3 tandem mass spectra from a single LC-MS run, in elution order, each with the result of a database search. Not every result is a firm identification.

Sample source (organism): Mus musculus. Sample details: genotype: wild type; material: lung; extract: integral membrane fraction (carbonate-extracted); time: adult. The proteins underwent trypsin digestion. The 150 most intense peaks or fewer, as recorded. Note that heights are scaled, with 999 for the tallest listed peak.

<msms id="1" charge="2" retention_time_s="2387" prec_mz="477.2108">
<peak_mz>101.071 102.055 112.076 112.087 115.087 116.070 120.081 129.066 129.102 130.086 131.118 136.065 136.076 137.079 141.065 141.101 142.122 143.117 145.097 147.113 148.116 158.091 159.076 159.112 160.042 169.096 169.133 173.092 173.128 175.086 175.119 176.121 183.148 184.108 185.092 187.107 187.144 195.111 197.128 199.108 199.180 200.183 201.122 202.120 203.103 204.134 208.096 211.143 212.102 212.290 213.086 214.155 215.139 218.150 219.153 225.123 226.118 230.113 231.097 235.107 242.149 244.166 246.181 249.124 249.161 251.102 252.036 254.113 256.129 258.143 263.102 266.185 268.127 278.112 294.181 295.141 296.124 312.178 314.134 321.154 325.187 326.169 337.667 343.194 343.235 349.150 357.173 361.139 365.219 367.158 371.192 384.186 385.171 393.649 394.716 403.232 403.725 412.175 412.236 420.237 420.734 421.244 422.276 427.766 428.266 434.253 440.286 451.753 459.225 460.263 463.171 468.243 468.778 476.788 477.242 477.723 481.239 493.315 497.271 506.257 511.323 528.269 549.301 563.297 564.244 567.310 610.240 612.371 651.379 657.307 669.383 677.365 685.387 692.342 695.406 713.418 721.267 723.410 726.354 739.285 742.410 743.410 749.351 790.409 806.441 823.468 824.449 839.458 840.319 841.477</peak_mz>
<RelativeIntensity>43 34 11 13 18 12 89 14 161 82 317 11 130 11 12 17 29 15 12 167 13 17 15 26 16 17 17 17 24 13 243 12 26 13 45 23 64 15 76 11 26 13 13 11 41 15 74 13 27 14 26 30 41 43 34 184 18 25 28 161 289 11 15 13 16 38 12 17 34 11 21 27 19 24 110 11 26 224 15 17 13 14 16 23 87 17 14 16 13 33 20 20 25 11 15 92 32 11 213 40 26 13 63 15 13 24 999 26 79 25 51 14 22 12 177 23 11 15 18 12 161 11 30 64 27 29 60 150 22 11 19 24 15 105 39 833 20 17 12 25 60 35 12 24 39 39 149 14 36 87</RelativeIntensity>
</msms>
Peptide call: unassigned
Part of the spectrum fits: IQTTAPPVK, 2+, precursor 477.78. Ions: y1 147.113, b2 242.149, y2 246.181, y3 343.235, y4 440.286, y5 511.323, y6 612.371, y7 713.418, y8 841.477

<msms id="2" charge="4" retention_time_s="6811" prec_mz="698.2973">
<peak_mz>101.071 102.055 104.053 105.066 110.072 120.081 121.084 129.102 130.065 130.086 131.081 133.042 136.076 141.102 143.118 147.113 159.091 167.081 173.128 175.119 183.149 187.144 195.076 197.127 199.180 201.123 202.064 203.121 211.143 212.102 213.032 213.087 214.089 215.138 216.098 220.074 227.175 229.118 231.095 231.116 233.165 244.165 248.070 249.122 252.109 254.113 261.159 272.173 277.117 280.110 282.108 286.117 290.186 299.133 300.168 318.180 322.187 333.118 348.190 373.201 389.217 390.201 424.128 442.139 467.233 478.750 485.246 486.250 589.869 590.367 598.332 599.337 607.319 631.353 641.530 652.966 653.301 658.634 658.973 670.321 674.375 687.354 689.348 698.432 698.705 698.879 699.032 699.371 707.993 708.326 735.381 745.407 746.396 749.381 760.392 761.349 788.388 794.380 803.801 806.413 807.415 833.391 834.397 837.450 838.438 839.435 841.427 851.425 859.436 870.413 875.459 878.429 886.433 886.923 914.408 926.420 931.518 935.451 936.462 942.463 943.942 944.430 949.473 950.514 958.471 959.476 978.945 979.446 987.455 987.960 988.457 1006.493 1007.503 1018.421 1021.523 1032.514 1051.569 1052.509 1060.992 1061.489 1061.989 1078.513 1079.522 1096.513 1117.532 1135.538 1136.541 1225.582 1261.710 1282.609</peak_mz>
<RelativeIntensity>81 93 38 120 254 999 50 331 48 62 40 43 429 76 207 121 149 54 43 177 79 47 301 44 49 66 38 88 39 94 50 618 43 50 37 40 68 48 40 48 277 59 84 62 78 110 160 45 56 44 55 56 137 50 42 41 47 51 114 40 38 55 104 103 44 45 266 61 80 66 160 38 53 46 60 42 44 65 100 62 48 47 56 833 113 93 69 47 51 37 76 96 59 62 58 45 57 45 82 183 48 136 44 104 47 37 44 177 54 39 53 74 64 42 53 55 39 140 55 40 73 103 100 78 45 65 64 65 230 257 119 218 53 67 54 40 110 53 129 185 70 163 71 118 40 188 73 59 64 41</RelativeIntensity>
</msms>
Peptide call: unassigned

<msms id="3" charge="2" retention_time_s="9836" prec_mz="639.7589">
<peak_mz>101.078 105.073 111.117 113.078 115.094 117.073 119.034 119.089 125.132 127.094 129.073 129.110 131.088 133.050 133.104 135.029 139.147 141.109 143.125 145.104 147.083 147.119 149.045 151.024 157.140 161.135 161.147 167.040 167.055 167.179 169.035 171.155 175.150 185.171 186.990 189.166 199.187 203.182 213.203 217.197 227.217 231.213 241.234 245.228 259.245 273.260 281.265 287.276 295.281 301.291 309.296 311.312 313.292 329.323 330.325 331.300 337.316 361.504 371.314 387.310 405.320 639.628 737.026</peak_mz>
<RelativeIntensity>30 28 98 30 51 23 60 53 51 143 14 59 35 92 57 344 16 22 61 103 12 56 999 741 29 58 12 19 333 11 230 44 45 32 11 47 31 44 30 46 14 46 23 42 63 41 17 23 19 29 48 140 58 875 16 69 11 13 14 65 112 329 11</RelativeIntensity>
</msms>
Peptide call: unassigned